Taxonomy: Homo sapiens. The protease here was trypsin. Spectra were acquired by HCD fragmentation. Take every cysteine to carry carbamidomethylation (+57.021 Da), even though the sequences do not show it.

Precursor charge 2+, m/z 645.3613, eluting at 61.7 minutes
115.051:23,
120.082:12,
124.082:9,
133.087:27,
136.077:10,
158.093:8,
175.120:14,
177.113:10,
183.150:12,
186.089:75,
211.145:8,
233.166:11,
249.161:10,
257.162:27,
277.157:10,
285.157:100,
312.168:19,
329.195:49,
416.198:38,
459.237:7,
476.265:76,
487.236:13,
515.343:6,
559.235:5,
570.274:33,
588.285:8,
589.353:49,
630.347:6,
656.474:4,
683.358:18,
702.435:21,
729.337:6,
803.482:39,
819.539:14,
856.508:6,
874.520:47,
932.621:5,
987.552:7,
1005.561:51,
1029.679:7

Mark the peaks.
* 115.051 = b1
* 120.082 = immonium F
* 158.093 = a2
* 175.120 = y1
* 186.089 = b2
* 257.162 = a3
* 285.157 = b3
* 312.168 = y3-NH3
* 329.195 = y3
* 416.198 = b4
* 459.237 = y4-NH3
* 476.265 = y4
* 487.236 = b5
* 570.274 = b6-H2O
* 588.285 = b6
* 589.353 = y5
* 683.358 = b7-H2O
* 702.435 = y6
* 803.482 = y7
* 856.508 = y8-H2O
* 874.520 = y8
* 987.552 = y9-H2O
* 1005.561 = y9

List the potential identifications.
(carb)-AAVMATLLFPGR (0.99)

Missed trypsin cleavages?
No site was missed.

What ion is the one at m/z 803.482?
Identity of m/z 803.482: y7 - the last 7 residues (TLLFPGR), charge 1+.

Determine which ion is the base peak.
The signal at m/z 285.157 corresponds to b3, namely the first 3 residues (AAV), charge 1+.

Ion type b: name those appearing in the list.
b1, b2, b3, b4, b5 and b6.